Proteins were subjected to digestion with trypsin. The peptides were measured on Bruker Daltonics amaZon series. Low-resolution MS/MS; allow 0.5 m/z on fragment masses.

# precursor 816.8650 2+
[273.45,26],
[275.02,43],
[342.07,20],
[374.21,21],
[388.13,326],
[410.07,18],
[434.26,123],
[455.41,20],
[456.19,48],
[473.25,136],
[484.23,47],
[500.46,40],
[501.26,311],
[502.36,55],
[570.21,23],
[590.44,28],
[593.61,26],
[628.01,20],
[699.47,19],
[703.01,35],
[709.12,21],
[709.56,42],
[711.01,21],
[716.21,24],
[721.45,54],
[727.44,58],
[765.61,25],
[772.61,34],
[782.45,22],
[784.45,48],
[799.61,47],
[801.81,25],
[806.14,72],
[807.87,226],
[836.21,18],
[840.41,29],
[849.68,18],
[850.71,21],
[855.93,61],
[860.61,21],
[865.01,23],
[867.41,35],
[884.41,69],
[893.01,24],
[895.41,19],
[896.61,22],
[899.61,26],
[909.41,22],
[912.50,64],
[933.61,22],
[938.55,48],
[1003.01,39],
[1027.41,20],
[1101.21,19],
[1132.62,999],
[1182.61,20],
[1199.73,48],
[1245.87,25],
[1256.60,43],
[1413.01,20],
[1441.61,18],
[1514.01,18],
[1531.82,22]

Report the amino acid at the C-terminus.
Arginine [R].

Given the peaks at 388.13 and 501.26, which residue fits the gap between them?
Between the peaks lies a gap of 113.13, matching leucine or isoleucine (L/I), for which the residue mass is 113.08.

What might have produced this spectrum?
C(cam)NLLPGEQMGVQMR
How sure: 99%
Alternative assignments: -

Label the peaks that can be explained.
ion	m/z
b2	275.02
b3	388.13
y3	434.26
a4	473.25
b4-NH3	484.23
b4	501.26
b4 13C	502.36
y5	590.44
y6	721.45
b7	784.45
p-H2O^2+	807.87
b8	912.50
y10	1132.62
b11-NH3	1182.61
b11	1199.73

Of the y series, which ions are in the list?
y3, y5, y6 and y10.

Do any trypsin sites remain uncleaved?
None.

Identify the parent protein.
DUF5666 domain-containing protein (dnm_004990, A0A975BFF6), residues 118 to 131.

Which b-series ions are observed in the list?
b2, b3, b4, b7, b8 and b11.